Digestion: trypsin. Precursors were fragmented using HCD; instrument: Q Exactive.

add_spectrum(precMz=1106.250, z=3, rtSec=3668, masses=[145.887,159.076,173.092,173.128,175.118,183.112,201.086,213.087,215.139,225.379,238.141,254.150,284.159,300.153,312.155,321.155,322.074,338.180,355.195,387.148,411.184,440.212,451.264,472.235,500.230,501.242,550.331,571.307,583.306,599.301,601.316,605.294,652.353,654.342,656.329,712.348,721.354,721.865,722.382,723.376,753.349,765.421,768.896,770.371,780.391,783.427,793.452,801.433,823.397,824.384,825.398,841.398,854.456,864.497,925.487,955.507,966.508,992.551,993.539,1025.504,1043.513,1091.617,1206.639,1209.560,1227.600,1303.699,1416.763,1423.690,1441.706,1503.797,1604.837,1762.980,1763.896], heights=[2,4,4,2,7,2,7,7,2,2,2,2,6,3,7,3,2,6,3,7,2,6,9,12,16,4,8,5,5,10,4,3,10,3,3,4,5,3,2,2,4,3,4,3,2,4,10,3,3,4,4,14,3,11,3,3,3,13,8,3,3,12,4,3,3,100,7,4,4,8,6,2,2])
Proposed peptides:
1) AEEGIVGNAPSTTLTLSATSLPDVQAGSVVLYR - 0.99
Molecular formula: C144H238N38O51 | Theoretical neutral mass: 3315.7198 Da | Bond coverage: 23 of 32 | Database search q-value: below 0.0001 | Order taken from the database: A1-E2, E3-G4, P10-S11, L14-T15, L16-A18, G27-V29
Explained peaks: 159.076 -> internal-SA, 173.092 -> a2, 175.118 -> y1, 201.086 -> b2, 213.087 -> internal-PD, 215.139 -> internal-TL, 300.153 -> internal-EGI, 312.155 -> internal-PDV, 321.155 -> y2-NH3, 338.180 -> y2, 387.148 -> b4, 440.212 -> internal-PDVQ, 451.264 -> y3, 472.235 -> a5, 500.230 -> b5, 550.331 -> y4, 571.307 -> a6, 599.301 -> b6, 601.316 -> internal-PSTTLT, 652.353 -> y12++, 656.329 -> b7, 753.349 -> b8-NH3, 770.371 -> b8, 793.452 -> y7, 823.397 -> b9-H2O, 824.384 -> b9-NH3, 841.398 -> b9, 864.497 -> y8, 992.551 -> y9, 1025.504 -> b11, 1091.617 -> y10, 1206.639 -> y11, 1209.560 -> b13-H2O, 1227.600 -> b13, 1303.699 -> y12, 1416.763 -> y13, 1423.690 -> b15-H2O, 1441.706 -> b15, 1503.797 -> y14, 1604.837 -> y15